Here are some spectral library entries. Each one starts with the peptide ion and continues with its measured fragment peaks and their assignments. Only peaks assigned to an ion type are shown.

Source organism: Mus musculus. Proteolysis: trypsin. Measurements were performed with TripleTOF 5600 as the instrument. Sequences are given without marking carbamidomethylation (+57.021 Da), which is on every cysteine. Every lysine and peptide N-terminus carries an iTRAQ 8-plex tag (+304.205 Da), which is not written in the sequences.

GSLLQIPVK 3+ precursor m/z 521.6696
305.21	300	intact tag
362.23	300	b1
421.27	178	a2
431.25	345	b2-H2O
449.26	636	b2
451.31	770	y1
534.35	321	a3
544.33	302	b3-H2O
550.38	353	y2
562.34	999	b3
647.43	779	y3
675.43	610	b4
803.48	655	b5
How sure: very high

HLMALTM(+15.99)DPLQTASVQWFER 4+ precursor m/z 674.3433
102.06	239	imm(E)
110.07	999	imm(H)
159.09	507	imm(W)
175.12	854	y1
414.28	337	a1
442.27	748	b1
555.35	345	b2
686.40	398	b3
757.44	505	b4
765.36	396	y5
870.51	293	b5
951.46	618	y7
953.56	326	b6-H2O
1022.49	268	y8
1123.54	345	y9
1233.59	319	y10-H2O
1233.62	362	b8
1251.59	239	y10
How sure: very high